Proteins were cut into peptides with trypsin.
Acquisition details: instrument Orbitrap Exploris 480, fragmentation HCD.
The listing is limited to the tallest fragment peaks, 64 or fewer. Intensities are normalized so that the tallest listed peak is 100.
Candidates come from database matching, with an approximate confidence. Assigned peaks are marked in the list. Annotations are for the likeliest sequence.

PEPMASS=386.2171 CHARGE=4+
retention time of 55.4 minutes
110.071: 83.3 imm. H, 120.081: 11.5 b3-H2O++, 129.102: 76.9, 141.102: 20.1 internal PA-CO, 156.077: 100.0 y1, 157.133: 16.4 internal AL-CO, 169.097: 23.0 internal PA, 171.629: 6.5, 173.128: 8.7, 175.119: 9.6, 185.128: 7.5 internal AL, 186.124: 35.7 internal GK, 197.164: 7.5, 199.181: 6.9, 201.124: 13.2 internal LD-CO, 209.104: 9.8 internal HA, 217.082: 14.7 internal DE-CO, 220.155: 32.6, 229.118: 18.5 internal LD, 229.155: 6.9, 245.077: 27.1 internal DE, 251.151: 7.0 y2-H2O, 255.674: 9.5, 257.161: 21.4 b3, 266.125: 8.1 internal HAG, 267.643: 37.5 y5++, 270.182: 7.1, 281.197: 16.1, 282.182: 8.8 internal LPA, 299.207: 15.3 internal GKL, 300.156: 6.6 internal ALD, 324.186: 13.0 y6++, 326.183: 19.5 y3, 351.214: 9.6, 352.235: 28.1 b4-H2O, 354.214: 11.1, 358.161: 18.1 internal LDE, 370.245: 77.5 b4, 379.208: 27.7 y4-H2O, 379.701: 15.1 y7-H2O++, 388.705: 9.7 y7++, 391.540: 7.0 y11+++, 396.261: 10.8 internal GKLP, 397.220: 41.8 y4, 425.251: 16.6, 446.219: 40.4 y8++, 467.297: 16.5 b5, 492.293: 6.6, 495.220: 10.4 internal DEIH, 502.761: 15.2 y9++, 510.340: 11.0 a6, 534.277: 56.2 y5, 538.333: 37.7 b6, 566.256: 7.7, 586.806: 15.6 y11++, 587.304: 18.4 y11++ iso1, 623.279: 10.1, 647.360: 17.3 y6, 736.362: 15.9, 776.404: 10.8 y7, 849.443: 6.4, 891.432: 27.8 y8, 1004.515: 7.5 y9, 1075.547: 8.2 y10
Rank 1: AGKLPALDEIHAGLH (prob. 99%)
Molecular formula: C69H112N20O20 | Precursor mass error: +2.0 ppm | Bond coverage: 11 of 14 | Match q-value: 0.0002 | Precursor neutral mass: 1540.839 Da | Cleavage: one end was not made by the enzyme